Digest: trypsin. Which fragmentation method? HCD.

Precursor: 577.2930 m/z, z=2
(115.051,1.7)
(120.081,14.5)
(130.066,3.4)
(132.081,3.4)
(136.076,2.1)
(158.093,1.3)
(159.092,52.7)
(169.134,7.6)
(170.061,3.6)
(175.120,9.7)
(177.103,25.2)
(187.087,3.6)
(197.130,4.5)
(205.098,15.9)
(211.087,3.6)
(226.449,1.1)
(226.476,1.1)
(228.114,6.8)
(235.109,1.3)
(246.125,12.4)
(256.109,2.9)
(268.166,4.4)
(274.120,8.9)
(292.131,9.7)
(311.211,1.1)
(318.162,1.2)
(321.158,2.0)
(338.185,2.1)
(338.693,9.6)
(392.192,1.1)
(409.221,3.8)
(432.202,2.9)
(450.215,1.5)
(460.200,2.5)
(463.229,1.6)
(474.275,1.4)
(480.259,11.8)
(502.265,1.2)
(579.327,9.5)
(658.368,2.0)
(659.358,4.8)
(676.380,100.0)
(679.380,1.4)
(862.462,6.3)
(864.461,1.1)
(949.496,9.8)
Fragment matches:
imm. F: 120.081
imm. Y: 136.076
y1-NH3: 158.093
imm. W: 159.092
int(PV-CO): 169.134
y1: 175.120
a2: 177.103
b2-H2O: 187.087
int(PV): 197.130
b2: 205.098
int(FS): 235.109
int(PVA): 268.166
b3-H2O: 274.120
b3: 292.131
y2-NH3: 321.158
y2: 338.185
y6++: 338.693
y3-NH3: 392.192
y3: 409.221
b4-H2O: 460.200
y4-NH3: 463.229
y4: 480.259
y5: 579.327
y6-NH3: 659.358
y6: 676.380
y7: 862.462
y8: 949.496
Rank 1: GFSWPVAAYR
Estimated confidence: 0.99
Formula: C56H76N14O13; Mass error: -0.2 ppm; Matched intensity: 86%; Bond coverage: 8 of 9; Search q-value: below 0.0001; Order not fixed by the main ion series: G1-F2